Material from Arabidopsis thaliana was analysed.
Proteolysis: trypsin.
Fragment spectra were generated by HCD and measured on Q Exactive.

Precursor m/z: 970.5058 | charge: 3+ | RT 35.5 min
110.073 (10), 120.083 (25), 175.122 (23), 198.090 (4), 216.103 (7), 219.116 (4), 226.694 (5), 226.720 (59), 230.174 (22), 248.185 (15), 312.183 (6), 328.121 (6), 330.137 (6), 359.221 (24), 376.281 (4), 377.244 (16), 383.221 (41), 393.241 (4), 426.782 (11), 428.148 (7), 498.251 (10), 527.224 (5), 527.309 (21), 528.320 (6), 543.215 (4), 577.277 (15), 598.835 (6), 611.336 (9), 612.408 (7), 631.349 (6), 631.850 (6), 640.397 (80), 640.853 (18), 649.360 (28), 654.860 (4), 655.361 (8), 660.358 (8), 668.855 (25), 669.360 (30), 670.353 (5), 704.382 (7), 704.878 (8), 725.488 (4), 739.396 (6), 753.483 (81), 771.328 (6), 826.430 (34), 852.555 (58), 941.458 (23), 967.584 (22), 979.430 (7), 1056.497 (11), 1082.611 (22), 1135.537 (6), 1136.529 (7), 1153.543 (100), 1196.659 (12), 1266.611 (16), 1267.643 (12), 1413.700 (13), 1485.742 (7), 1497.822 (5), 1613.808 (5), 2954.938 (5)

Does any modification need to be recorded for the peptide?
Yes, specifically a TMT 6/10/11-plex tag on the N-terminus.

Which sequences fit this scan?
(tmt)-EPAILVDDNTGAAFLPDDSQLDAHR
Assignment confidence: confident, 99%
Alternatives: n/a

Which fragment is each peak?
1153.543 y10; 753.483 b5; 640.397 b4; 852.555 b6; 383.221 y3; 826.430 y7; 120.083 imm. F; 359.221 b1; 175.122 y1; 941.458 y8; 967.584 b7; 230.174 intact tag; 1082.611 b8; 527.309 b3; 577.277 y10^2; 1413.700 y12; 1196.659 b9; 1267.643 y24-NH3^2; 1056.497 y9; 498.251 y4; 110.073 imm. H; 611.336 y5; 612.408 a4; 216.103 internal NT; 1136.529 y10-NH3; 739.396 y6; 528.320 b3+i; 330.137 internal VDD; 328.121 internal PDD; 312.183 y2; 198.090 internal NT-H2O; 543.215 internal PDDSQ; 219.116 internal AF; 725.488 a5